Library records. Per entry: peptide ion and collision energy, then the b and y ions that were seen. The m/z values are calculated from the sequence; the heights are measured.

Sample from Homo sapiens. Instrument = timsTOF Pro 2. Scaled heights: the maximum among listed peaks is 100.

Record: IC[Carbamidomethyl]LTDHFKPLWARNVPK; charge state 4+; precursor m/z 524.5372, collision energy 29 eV
244.166 ... 46 = y_2
274.122 ... 30 = b_2
435.751 ... 36 = y_7++
457.277 ... 19 = y_4
508.255 ... 18 = b_8++
540.819 ... 100 = y_9++
556.781 ... 26 = b_9++
603.281 ... 23 = b_5
604.867 ... 46 = y_10++
613.378 ... 27 = y_5
678.401 ... 21 = y_11++
684.415 ... 18 = y_6
740.340 ... 34 = b_6
741.882 ... 24 = b_12++
746.930 ... 44 = y_12++
804.444 ... 46 = y_13++
854.968 ... 29 = y_14++
870.494 ... 34 = y_7
876.954 ... 17 = b_14++
911.510 ... 27 = y_15++
983.578 ... 34 = y_8
1015.503 ... 12 = b_8
1080.631 ... 62 = y_9
1112.556 ... 20 = b_9
1208.726 ... 24 = y_10
1355.795 ... 12 = y_11

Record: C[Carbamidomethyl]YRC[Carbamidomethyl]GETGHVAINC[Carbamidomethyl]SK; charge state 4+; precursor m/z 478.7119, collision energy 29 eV
234.145 ... 48 = y_2
240.605 ... 47 = b_3++
394.175 ... 32 = y_3
464.176 ... 47 = b_7++
464.737 ... 39 = y_8++
480.202 ... 19 = b_3
492.687 ... 56 = b_8++
508.218 ... 59 = y_4
561.216 ... 77 = b_9++
610.750 ... 34 = b_10++
621.302 ... 74 = y_5
640.233 ... 34 = b_4
646.269 ... 25 = b_11++
692.340 ... 86 = y_6
697.254 ... 41 = b_5
759.832 ... 43 = b_13++
791.408 ... 48 = y_7
826.297 ... 29 = b_6
927.345 ... 22 = b_7
984.366 ... 100 = b_8
985.488 ... 18 = y_9
1121.425 ... 37 = b_9

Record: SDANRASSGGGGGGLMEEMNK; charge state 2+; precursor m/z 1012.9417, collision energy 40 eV
392.196 ... 100 = y_3
521.239 ... 77 = y_4
702.317 ... 47 = b_7
789.349 ... 58 = b_8
903.391 ... 50 = b_10

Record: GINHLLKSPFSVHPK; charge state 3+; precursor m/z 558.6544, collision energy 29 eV
244.166 ... 53 = y_2
381.224 ... 58 = y_3
406.227 ... 59 = y_7++
422.215 ... 23 = b_4
449.743 ... 61 = y_8++
535.299 ... 51 = b_5
567.325 ... 42 = y_5
626.874 ... 69 = y_11++
648.383 ... 50 = b_6
714.393 ... 24 = y_6
752.425 ... 100 = y_13++
811.446 ... 27 = y_7
863.510 ... 10 = b_8
898.478 ... 17 = y_8